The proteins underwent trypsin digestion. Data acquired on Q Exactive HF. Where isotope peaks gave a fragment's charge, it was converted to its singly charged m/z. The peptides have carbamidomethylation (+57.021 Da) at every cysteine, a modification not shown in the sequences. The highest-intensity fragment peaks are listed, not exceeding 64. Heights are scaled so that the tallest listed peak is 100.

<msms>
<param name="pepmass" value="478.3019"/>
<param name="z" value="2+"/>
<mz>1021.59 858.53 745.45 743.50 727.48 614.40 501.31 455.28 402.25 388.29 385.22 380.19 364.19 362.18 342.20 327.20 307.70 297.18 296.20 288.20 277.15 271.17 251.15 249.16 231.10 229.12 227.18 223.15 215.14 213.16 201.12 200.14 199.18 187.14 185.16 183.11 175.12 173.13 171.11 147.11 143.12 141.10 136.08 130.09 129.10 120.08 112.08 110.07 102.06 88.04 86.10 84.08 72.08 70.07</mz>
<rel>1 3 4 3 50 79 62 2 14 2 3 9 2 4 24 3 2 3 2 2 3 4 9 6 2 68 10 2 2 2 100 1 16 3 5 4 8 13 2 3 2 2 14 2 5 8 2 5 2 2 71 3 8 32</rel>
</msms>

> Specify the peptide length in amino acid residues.
Its length is 8 residues.

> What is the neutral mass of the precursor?
954.589 Da. Working: subtract the proton mass 1.00728 from the m/z, then multiply by 2.

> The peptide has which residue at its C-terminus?
It is arginine (R).

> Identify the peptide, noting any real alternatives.
#1 DLLLVNLR (0.99)

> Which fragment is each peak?
mz,ion
201.12,a2
614.40,y5
86.10,immonium L/I
229.12,b2
501.31,y4
727.48,y6
342.20,b3
199.18,int(LL-CO)
402.25,y3
227.18,int(LL)
72.08,immonium V
175.12,y1
185.16,int(LV-CO)
271.17,y2-NH3
385.22,y3-NH3
327.20,int(LVN)
288.20,y2
213.16,int(LV)
455.28,b4
88.04,a1
307.70,y5^2

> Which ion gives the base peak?
m/z 201.12 is due to a2, that is, the first 2 residues (DL), charge 1+, minus CO.